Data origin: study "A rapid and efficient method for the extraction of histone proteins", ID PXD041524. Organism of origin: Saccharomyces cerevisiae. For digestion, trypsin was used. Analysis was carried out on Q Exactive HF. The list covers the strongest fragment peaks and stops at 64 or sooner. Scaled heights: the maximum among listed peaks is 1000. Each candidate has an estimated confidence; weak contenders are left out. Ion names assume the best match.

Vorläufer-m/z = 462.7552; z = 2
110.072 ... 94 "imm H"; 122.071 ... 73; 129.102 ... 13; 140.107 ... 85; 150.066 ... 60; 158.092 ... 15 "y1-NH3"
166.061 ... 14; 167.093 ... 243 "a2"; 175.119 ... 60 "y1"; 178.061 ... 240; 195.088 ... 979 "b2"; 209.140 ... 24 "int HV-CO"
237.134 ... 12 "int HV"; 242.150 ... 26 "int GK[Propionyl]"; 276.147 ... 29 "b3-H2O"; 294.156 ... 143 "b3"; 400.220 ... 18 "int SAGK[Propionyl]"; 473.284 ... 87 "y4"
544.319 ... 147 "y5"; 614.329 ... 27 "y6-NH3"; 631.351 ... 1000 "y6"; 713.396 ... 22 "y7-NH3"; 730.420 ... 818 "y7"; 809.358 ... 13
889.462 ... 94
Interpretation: GHVSAGK[Propionyl]GR (confidence 0.85)
Theoretical neutral mass: 923.4937 Da
Intensity explained: 86%
Bonds covered: 5 of 8
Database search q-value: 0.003
Observed mass: 923.496 Da
Order not shown by the fragments: G1-H2, G6-G8